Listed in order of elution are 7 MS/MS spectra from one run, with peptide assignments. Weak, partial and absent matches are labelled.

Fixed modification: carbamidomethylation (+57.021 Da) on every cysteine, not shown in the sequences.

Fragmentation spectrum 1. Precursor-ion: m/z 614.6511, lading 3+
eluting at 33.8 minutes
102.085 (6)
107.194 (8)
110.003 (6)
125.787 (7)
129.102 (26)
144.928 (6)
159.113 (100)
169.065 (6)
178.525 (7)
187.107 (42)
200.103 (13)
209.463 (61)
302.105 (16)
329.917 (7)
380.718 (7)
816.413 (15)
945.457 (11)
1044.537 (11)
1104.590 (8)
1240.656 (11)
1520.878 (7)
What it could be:
* SVAQTNPVVEPNENSKK at M+1 - 90%
From protein: Probable nicotinate-nucleotide adenylyltransferase (nadD, A0A3S6QQ45)
Protein positions: 9-25
Protein's organism: Liquorilactobacillus hordei
Fragment assignments: 816.413 is y7 | 945.457 is y8 | 1044.537 is y9 | 1240.656 is y11 | 187.107 is b2 | 129.102 is y1-18 | 1104.590 is b11-18 | 159.113 is a2 | 200.103 is int. AQ

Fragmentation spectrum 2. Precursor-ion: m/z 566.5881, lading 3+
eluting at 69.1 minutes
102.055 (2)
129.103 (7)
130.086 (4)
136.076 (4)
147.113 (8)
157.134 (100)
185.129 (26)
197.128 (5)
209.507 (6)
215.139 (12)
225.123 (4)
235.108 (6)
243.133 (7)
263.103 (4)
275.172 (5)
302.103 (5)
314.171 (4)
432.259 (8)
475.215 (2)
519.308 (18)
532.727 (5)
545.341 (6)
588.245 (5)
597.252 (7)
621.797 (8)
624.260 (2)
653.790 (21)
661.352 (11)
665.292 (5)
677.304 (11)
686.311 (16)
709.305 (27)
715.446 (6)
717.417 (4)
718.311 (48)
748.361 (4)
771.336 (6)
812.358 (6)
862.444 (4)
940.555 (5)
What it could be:
* RDYFHETDEEIN(deam)K at M+1 - 40%
Fragment assignments: 147.113 is y1 | 475.215 is b7^2 | 532.727 is b8^2 | 597.252 is b9^2 | 718.311 is b11^2 | 129.103 is y1-18 | 130.086 is y1-17 | 588.245 is b9-18^2 | 709.305 is b11-18^2 | 102.055 is imm(E) | 136.076 is imm(Y)

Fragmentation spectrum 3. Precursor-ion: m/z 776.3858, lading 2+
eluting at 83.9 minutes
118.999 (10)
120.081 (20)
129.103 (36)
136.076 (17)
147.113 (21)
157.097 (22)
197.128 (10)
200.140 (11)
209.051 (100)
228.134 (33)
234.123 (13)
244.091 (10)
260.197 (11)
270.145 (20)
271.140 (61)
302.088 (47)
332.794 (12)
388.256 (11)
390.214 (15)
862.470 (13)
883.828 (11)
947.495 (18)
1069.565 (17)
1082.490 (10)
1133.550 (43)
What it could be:
* GVNFGEGNIM(ox)QQIK at M+1 - 99%
From protein: Energy-coupling factor transporter transmembrane protein EcfT (ecfT, A0A3Q8C8M7)
Protein positions: 185-198
Protein's organism: Liquorilactobacillus hordei
Fragment assignments: 147.113 is y1 | 260.197 is y2 | 388.256 is y3 | 947.495 is y8 | 1133.550 is y10 | 157.097 is b2 | 271.140 is b3 | 1069.565 is y10-64 | 129.103 is a2 | 200.140 is int. NI-28 | 228.134 is int. NI | 244.091 is int. GEG | 120.081 is imm(F)

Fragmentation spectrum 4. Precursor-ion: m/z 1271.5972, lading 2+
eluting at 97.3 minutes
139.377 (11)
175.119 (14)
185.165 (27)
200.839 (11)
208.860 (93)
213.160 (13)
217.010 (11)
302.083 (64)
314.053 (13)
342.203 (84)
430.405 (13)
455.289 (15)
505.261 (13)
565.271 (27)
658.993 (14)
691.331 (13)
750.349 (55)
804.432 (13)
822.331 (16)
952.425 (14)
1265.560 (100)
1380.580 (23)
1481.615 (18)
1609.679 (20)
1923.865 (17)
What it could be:
* LVEIYWQQTDPTDAMGQFQDR at M+1 - 98%
Fragment assignments: 175.119 is y1 | 565.271 is y4 | 750.349 is y6 | 952.425 is y8 | 1265.560 is y11 | 1380.580 is y12 | 1481.615 is y13 | 1609.679 is y14 | 1923.865 is y16 | 213.160 is b2 | 342.203 is b3 | 455.289 is b4 | 804.432 is b6 | 185.165 is a2

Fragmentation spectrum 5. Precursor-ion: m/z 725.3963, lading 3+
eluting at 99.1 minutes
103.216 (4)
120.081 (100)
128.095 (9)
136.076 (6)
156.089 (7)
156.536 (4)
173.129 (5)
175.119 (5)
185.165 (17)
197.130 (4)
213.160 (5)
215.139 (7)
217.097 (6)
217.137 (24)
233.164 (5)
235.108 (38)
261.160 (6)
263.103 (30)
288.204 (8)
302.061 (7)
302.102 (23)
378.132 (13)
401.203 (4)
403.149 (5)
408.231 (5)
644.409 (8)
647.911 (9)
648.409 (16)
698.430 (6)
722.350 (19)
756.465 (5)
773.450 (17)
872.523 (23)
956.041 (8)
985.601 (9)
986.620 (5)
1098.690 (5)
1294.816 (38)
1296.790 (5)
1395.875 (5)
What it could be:
* FDDGTEITPVLLVENGVVKK at M+1 - 90%
From protein: Large ribosomal subunit protein uL15 (rplO, A0A3Q8CL72)
Protein positions: 83-102
Protein's organism: Liquorilactobacillus hordei
Fragment assignments: 644.409 is y6 | 773.450 is y7 | 872.523 is y8 | 985.601 is y9 | 1098.690 is y10 | 1294.816 is y12 | 647.911 is y12^2 | 1395.875 is y13 | 698.430 is y13^2 | 956.041 is y18^2 | 263.103 is b2 | 378.132 is b3 | 235.108 is a2 | 185.165 is int. VL-28 | 197.130 is int. PV | 213.160 is int. VL | 215.139 is int. IT | 401.203 is int. GTEI | 403.149 is int. DGTE | 120.081 is imm(F) | 648.409 is y12^2 M+1

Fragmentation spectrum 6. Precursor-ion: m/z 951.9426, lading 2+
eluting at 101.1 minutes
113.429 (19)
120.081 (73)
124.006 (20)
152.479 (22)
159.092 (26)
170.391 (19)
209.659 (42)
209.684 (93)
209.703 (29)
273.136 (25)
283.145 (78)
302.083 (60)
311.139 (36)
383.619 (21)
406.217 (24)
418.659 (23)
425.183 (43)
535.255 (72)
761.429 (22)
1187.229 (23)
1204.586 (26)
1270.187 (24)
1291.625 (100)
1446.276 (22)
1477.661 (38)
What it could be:
* FYNWSNDDVLLEQMK at M+1 - 99%
From protein: Alpha/beta hydrolase (BSQ49_04170, A0A3S6QT54)
Protein positions: 30-44
Protein's organism: Liquorilactobacillus hordei
Fragment assignments: 406.217 is y3 | 535.255 is y4 | 761.429 is y6 | 1204.586 is y10 | 1291.625 is y11 | 311.139 is b2 | 425.183 is b3 | 283.145 is a2 | 120.081 is imm(F) | 159.092 is imm(W)

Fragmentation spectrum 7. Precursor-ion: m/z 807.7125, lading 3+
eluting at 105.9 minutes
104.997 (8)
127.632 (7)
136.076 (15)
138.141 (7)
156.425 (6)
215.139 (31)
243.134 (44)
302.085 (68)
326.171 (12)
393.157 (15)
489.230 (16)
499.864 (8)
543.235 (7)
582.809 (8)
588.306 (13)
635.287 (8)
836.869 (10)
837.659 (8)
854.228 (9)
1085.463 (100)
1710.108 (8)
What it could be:
* IEMNFLPDLYVPCEVCHGAR at M+1 - 60%
Fragment assignments: 1085.463 is y9 | 543.235 is y9^2 | 243.134 is b2 | 635.287 is b5 | 215.139 is a2 | 326.171 is int. LPD | 393.157 is int. MNF | 588.306 is int. PDLYV | 136.076 is imm(Y)

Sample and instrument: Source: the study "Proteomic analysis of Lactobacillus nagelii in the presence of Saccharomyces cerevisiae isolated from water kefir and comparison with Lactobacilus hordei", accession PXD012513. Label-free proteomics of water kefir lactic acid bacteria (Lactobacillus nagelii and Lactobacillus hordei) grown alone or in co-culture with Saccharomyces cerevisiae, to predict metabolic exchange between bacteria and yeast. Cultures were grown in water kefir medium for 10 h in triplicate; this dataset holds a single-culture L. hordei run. Experimental condition: organism: Liquorilactobacillus hordei; strain: TMW 1.1822; material: whole culture cells; treatment: none (single culture); time: 10 hour; medium: water kefir medium. The protein sample was treated with trypsin for digestion. Instrument: Q Exactive HF; fragmentation: HCD.